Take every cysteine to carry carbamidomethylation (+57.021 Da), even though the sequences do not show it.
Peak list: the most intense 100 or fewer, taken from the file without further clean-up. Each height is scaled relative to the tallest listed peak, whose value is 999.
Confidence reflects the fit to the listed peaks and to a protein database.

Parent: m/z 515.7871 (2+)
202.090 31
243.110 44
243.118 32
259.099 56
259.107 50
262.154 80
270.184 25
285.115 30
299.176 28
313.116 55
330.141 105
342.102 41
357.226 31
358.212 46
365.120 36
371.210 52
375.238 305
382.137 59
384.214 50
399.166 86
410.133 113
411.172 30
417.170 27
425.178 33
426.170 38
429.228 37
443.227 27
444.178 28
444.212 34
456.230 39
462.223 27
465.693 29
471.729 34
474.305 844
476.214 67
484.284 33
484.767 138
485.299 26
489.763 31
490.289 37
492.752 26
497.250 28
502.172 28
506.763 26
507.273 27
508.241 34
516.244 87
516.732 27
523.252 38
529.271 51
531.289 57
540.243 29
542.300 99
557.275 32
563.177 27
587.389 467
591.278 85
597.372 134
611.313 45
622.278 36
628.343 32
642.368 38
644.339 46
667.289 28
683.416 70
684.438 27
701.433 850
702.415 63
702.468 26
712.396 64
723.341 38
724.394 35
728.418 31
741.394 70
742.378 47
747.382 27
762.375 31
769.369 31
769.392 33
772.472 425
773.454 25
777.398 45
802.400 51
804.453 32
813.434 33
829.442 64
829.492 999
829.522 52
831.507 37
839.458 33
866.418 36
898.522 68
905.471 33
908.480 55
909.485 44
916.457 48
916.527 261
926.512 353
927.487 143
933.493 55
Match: NSGANIVLSR (99%)
Chemical formula: C42H75N15O15
Backbone bonds with an ion: 8 of 9
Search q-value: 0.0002
Protein: T-complex protein 1 subunit eta (PBANKA_0406500, A0A509AFF6)
Position in protein: 285-294
Species: Plasmodium berghei
Precursor neutral mass: 1029.560 Da
Assigned peaks: 243.110 -> int(GAN) | 259.107 -> b3 | 262.154 -> y2 | 313.116 -> b4-NH3 | 330.141 -> b4 | 357.226 -> y3-H2O | 358.212 -> y3-NH3 | 375.238 -> y3 | 426.170 -> b5-H2O | 474.305 -> y4 | 507.273 -> prec-NH3²⁺ | 540.243 -> b6-NH3 | 557.275 -> b6 | 587.389 -> y5 | 683.416 -> y6-H2O | 701.433 -> y6 | 772.472 -> y7 | 829.492 -> y8 | 898.522 -> y9-H2O | 916.527 -> y9

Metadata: Enzyme used for proteolysis: trypsin. Analysis was carried out on timsTOF Pro.